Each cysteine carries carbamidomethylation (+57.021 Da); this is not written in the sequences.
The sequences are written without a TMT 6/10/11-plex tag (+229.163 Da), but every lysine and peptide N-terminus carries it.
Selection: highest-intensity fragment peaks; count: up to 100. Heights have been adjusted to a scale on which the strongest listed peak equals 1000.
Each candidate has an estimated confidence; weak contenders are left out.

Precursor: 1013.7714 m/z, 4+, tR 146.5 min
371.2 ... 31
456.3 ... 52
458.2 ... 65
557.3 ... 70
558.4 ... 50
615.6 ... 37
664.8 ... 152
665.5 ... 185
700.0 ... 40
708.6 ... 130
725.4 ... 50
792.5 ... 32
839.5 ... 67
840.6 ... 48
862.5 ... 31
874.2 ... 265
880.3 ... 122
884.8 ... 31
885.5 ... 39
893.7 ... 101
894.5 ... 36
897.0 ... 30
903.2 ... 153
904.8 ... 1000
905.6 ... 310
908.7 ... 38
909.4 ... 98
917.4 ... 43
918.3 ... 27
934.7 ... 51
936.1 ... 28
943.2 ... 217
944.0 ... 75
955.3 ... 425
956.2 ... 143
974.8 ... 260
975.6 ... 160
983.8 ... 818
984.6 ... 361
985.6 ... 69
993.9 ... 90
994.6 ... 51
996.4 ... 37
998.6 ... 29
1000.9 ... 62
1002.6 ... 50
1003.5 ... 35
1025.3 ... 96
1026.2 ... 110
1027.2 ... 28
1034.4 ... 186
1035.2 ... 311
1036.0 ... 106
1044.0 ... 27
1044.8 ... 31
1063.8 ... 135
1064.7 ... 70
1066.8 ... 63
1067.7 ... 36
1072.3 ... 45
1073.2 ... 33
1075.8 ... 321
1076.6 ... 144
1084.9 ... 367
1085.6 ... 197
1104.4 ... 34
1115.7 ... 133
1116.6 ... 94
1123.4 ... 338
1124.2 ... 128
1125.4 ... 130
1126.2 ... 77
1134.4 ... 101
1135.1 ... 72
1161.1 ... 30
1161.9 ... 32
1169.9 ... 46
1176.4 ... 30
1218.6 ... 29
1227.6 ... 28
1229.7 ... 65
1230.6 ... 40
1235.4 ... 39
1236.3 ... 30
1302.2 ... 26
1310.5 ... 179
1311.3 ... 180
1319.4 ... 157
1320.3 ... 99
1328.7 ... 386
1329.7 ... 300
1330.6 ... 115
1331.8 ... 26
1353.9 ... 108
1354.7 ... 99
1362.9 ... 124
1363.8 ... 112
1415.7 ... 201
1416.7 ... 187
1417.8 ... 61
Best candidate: LLPNGDYLNVSPSDAVTTGTPPDFFSAALHPGGEPLR
Assignment confidence: 99%
Alternatives: none close
Error: +0.9 ppm; Share of listed intensity explained: 48%; Bond coverage: 15 of 36; Source protein: Insulin receptor substrate 2 (IRS2, Q9Y4H2); Protein positions: 760-796; Taxon: Homo sapiens
Peaks accounted for: 725.4 = y7; 862.5 = y8; 904.8 = y17(2+); 955.3 = y18(2+); 983.8 = y19(2+); 1034.4 = y20(2+); 1084.9 = y21(2+); 1134.4 = y22(2+); 1319.4 = y26(2+); 1362.9 = y27(2+); 456.3 = b2; 839.5 = b6; 1002.6 = b7; 1115.7 = b8; 1229.7 = b9; 1328.7 = b10; 1415.7 = b11; 893.7 = b15(2+); 943.2 = b16(2+); 1123.4 = b20(2+); 1035.2 = b18-H2O(2+); 1063.8 = b19-H2O(2+); 1003.5 = b7 13C; 1116.6 = b8 13C; 1230.6 = b9 13C; 1329.7 = b10 13C; 1416.7 = b11 13C

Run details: Origin (species): Homo sapiens. Recorded for this sample: fraction: 17. The peptides come from proteins digested with trypsin. The instrument was Orbitrap Fusion Lumos, and the fragmentation method was CID. Fragment tolerance: 0.5 m/z.